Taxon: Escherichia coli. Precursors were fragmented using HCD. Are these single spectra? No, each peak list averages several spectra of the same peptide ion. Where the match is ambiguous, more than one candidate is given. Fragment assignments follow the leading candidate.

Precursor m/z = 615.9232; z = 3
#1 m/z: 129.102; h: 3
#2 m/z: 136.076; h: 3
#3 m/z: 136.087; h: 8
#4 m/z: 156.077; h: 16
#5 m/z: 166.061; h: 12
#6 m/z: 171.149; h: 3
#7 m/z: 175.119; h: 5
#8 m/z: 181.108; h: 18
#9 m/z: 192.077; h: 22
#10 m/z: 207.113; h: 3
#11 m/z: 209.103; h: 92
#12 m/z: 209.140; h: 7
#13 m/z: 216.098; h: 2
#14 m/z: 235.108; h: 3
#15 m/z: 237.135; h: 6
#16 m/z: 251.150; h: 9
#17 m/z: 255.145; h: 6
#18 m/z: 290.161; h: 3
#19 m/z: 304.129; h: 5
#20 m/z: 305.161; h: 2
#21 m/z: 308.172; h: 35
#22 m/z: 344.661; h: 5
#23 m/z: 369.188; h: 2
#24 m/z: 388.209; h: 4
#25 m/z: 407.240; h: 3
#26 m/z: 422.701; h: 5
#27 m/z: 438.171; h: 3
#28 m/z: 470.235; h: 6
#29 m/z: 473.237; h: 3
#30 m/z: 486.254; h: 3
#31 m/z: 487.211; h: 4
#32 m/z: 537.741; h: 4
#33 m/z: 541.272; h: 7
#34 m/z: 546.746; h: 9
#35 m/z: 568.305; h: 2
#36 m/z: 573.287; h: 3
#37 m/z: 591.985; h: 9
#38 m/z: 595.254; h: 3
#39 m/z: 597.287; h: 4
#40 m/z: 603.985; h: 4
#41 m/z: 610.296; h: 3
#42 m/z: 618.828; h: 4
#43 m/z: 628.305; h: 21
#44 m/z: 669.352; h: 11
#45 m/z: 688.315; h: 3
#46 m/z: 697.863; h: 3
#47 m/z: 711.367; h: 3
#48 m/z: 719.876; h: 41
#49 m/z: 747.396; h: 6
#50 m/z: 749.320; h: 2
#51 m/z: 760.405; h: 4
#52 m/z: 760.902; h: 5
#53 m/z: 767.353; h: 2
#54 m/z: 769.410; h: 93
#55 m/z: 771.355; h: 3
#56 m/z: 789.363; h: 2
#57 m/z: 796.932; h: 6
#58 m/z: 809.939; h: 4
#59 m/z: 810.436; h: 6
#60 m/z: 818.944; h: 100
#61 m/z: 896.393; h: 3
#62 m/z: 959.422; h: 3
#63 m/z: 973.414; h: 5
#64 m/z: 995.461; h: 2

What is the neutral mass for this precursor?
That works out to 1844.748 Da: (m/z − 1.00728) × 3.

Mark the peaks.
156.077 y(1), 237.135 y(2)-H2O, 251.150 b(2), 255.145 y(2), 344.661 b(6)^2, 369.188 y(3), 388.209 b(3), 422.701 y(8)-H3PO4^2, 470.235 y(4), 487.211 b(9)-H3PO4^2, 541.272 y(5), 573.287 b(5), 610.296 y(6)-H2O, 628.305 y(6), 688.315 b(6), 749.320 y(14)-H3PO4^2, 771.355 b(7)-H2O, 789.363 b(7), 959.422 y(9)-H3PO4, 973.414 b(9)-H3PO4

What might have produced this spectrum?
LHHANDTDS[Phospho]FSATNVH
Confidence in the match: 95%
Other contenders: none

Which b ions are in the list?
b2, b3, b5, b6 and b7.

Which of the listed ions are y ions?
y1, y2, y3, y4, y5 and y6.